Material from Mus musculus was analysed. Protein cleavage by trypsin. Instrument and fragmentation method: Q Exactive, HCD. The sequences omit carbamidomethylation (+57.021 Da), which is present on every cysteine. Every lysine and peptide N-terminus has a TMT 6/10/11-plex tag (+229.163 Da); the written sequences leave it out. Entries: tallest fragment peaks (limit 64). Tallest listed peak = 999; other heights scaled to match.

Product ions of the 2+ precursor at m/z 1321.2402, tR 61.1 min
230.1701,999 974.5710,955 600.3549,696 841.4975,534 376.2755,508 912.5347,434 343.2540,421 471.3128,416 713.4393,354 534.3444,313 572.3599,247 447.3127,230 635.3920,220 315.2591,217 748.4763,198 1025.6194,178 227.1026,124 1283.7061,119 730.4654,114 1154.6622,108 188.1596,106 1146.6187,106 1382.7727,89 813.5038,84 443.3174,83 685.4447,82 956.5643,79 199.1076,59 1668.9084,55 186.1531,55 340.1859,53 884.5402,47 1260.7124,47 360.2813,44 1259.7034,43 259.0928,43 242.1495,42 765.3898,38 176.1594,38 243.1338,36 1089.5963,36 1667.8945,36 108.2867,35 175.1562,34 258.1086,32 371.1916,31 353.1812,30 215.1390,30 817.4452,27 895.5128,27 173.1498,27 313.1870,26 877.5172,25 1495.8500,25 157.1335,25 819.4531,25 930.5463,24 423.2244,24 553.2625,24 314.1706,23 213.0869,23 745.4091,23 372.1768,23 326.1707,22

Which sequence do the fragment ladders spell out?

Given a precursor m/z of 1321.2402 and a charge of 2+, the neutral mass equals 2640.466 Da.

The y ladder begins at 19.018 (water plus a proton) and is read from the C-terminus:
y1 376.2755: +357.2577 = K(+229.16)
y2 447.3127: +71.0372 = A
y3 534.3444: +87.0317 = S
y4 635.3920: +101.0476 = T
y5 748.4763: +113.0843 = L/I
y6 877.5172: +129.0409 = E
y7 974.5710: +97.0538 = P
y8 1089.5963: +115.0253 = D
y9 1146.6187: +57.0224 = G
y10 1259.7034: +113.0847 = L/I
End of the y ladder to MH+: 1381.77 = unidentified residues

The b series goes from the N-terminus, and its starting value is a proton (1.007):
b1 343.2540: +342.2467 = L/I with the terminal +229.16
b2 471.3128: +128.0588 = Q
b3 600.3549: +129.0421 = E
b4 713.4393: +113.0844 = L/I
b5 841.4975: +128.0582 = Q
b6 912.5347: +71.0372 = A
b7 1025.6194: +113.0847 = L/I
b8 1154.6622: +129.0428 = E
b9 1283.7061: +129.0439 = E
b10 1382.7727: +99.0666 = V
b11 1495.8500: +113.0773 = L/I
b13 1667.8945: +172.0445 = maybe D + G; order not shown

The matched peptide is LQELQALEEVLGDPELTSAK, calculated mass 2640.463 Da. The mass differences alone cannot distinguish L from I.

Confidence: firm, 99%
Matched peaks: 199.1076 PE-CO internal | 213.0869 DP internal | 215.1390 LT internal | 227.1026 PE internal | 230.1701 intact tag | 242.1495 LQ internal | 243.1338 EL internal | 258.1086 QE internal | 259.0928 EE internal | 313.1870 LQA internal | 314.1706 ALE internal | 315.2591 a1+ | 340.1859 PEL internal | 343.2540 b1+ | 353.1812 QEL-H2O internal | 371.1916 QEL internal | 372.1768 LEE internal | 376.2755 y1+ | 443.3174 a2+ | 447.3127 y2+ | 471.3128 b2+ | 534.3444 y3+ | 572.3599 a3+ | 600.3549 b3+ | 635.3920 y4+ | 685.4447 a4+ | 713.4393 b4+ | 730.4654 y5-H2O+ | 748.4763 y5+ | 813.5038 a5+ | 841.4975 b5+ | 877.5172 y6+ | 884.5402 a6+ | 895.5128 b6-NH3+ | 912.5347 b6+ | 956.5643 y7-H2O+ | 974.5710 y7+ | 1025.6194 b7+ | 1089.5963 y8+ | 1146.6187 y9+ | 1154.6622 b8+ | 1259.7034 y10+ | 1260.7124 y10+ M+1 | 1283.7061 b9+ | 1382.7727 b10+ | 1495.8500 b11+ | 1667.8945 b13+ | 1668.9084 b13+ M+1